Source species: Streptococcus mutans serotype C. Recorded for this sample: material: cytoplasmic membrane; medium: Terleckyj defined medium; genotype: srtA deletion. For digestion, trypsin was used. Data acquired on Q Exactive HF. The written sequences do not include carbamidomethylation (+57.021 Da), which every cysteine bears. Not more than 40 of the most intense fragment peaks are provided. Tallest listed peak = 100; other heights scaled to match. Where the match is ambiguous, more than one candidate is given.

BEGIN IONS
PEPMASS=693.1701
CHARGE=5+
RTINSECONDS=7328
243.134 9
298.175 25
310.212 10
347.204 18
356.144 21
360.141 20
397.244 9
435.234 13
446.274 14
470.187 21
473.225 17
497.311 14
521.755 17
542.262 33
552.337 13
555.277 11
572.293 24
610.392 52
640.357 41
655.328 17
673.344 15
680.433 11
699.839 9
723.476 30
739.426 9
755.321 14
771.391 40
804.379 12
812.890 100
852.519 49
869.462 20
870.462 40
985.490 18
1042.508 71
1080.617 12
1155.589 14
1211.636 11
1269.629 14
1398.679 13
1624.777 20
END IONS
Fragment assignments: [(347.204, "y3"), (446.274, "y4"), (640.357, "y6"), (771.391, "y7"), (870.462, "y8"), (985.490, "y9"), (1042.508, "y10"), (521.755, "y10²⁺"), (1155.589, "y11"), (1269.629, "y12"), (1398.679, "y13"), (699.839, "y13²⁺"), (1624.777, "y15"), (812.890, "y15²⁺"), (542.262, "y15³⁺"), (497.311, "b5"), (610.392, "b6"), (723.476, "b7"), (852.519, "b8"), (1080.617, "b10"), (1211.636, "b11"), (804.379, "y15-NH3²⁺"), (243.134, "internal LE"), (298.175, "internal TVP"), (310.212, "internal PVI"), (356.144, "internal PEE"), (360.141, "internal PMM"), (470.187, "internal PEEN"), (473.225, "internal PMML"), (552.337, "internal PVILE"), (572.293, "internal PMMLV"), (673.344, "internal PMMLVT")]
Peptide matches:
#1 TAKPVILEPMMLVTITVPEENLGDVMGHVTAR | 99%
Modifications: none; Elemental formula: C152H257N39O46S3; Precursor mass error: +0.3 ppm; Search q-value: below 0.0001; Observed mass: 3460.814 Da; Residues the ladder does not order: T1-V5, P9-M10, L12-V17, P18-E19, G27-H28, T30-R32